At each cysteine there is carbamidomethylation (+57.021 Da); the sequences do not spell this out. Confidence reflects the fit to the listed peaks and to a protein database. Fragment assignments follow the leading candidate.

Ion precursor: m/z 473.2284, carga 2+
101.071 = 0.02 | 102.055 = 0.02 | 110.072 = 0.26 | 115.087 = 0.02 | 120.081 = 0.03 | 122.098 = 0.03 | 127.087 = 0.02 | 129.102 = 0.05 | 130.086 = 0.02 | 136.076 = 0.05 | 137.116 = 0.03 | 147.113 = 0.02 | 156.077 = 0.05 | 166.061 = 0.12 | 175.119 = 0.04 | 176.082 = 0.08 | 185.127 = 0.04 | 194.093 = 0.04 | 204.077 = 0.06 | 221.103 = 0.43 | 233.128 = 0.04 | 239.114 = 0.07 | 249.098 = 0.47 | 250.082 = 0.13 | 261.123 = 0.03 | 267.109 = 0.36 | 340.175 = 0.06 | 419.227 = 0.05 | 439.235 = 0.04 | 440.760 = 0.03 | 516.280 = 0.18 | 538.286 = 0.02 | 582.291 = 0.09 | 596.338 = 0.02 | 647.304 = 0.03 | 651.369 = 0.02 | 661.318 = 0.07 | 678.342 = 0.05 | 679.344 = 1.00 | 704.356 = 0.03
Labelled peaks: none made
ID: none found
Measured neutral mass: 944.442 Da

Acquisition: The sample was prepared from Homo sapiens. Sample details: strain: HEK293; material: cells; method: SILAC labelling; fraction: 09. Fragmentation method: HCD.